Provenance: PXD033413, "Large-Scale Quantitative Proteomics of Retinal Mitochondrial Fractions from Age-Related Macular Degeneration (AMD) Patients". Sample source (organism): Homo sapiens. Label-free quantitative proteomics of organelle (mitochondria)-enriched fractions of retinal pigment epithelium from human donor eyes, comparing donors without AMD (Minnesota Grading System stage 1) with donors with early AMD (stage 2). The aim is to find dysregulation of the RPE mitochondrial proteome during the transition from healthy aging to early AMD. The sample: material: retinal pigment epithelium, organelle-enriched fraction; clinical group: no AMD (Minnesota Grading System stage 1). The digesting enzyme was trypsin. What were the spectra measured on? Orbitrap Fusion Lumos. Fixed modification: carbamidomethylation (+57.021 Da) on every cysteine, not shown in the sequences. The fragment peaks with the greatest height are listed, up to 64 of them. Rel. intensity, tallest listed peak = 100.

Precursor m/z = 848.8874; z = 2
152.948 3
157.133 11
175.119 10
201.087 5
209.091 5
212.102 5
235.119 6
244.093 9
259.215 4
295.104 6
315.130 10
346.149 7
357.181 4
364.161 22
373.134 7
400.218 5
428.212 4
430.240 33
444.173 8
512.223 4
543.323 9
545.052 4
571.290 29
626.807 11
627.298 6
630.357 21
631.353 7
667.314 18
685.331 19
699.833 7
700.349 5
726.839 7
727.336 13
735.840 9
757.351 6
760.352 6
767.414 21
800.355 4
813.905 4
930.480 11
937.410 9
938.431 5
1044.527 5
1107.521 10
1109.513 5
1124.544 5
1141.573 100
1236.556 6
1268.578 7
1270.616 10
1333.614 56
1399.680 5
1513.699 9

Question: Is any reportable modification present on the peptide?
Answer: Negative.

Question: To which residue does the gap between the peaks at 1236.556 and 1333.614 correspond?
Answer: The gap is 97.058, which matches proline (P), residue mass 97.053.

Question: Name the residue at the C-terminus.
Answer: R, that is, arginine.

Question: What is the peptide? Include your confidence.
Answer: PEHPEGIHDSFFER
Confidence: very strong
Also possible: none found

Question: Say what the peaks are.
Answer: 1333.614 (y11), 364.161 (b3), 685.331 (y5), 667.314 (y11²⁺), 1107.521 (y9), 175.119 (y1), 735.840 (y12²⁺), 937.410 (y7), 346.149 (b3-H2O), 726.839 (y12-H2O²⁺), 1236.556 (y10), 209.091 (b2-H2O), 800.355 (y6)

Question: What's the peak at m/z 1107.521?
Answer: The peak at m/z 1107.521 comes from y9, that is, the last 9 residues (GIHDSFFER), charge 1+.